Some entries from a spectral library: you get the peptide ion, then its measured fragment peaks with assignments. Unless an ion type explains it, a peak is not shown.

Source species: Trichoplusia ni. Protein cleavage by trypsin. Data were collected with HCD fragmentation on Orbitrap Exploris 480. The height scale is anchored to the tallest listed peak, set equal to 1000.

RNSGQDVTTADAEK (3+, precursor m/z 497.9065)
129.1022:71 y1-H2O
130.0861:89 y1-NH3
147.1127:84 y1
173.0921:33 internal TA
175.1079:35 internal TT-CO
185.0916:28 internal TT-H2O
201.0871:19 internal AE
201.1236:35 internal VT
203.1027:29 internal TT
244.0932:19 internal QD
258.1090:24 internal ADA
258.1449:32 y2-H2O
271.1512:36 b2
272.1359:47 b5++
276.1559:57 y2
288.1200:38 internal TAD
316.1135:22 internal DAE
321.1368:31 b6-NH3++
329.6489:66 b6++
347.1927:95 y3
358.1829:46 b3
389.1647:23 internal TTAD
415.2044:131 b4
421.1949:32 b8-NH3++
429.7054:23 b8++
462.2188:136 y4
515.2675:40 a5
533.2557:167 y5
543.2635:133 b5
634.3042:192 y6
641.2633:112 b6-NH3
658.2907:1000 b6
717.3384:21 y7-H2O
735.3519:404 y7
757.3572:89 b7
Posterior probability: 99%

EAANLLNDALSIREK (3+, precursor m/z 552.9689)
129.1021:264 y1-H2O
130.0865:170 y1-NH3
147.1127:386 y1
173.0918:597 a2
183.0762:354 b2-H2O
186.0873:427 internal AN
201.0867:357 b2
228.1345:374 internal NL
230.0770:161 internal ND
299.1725:216 internal ANL
343.1614:195 internal LND
368.1576:269 b4-H2O
481.2406:465 b5-H2O
514.7738:187 y9-NH3++
523.2854:795 y9++
545.3431:287 y4
579.8282:506 y10++
632.3706:1000 y5
636.3715:317 y11++
684.8796:205 y12-NH3++
745.4596:675 y6
816.4955:550 y7
931.5261:339 y8
1027.5559:234 y9-H2O
1028.5475:234 y9-NH3
1045.5614:993 y9
Posterior probability: 99%

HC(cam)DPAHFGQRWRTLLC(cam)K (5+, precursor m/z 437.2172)
129.1022:1000 y1-H2O
130.0862:376 y1-NH3
133.0430:378 imm. C(cam)
147.1127:418 y1
298.0966:195 b2
307.1425:102 y2
395.1129:305 b3-H2O
413.1234:990 b3
488.9345:386 y11+++
510.1761:142 b4
534.6210:805 y12+++
558.2996:316 y13+++
558.6337:358 y13+++ 13C
566.8193:83 y8++
581.2136:239 b5
590.6509:135 y14+++
659.3636:141 y10++
724.3882:98 y11-NH3++
732.8982:377 y11++
Posterior probability: 99%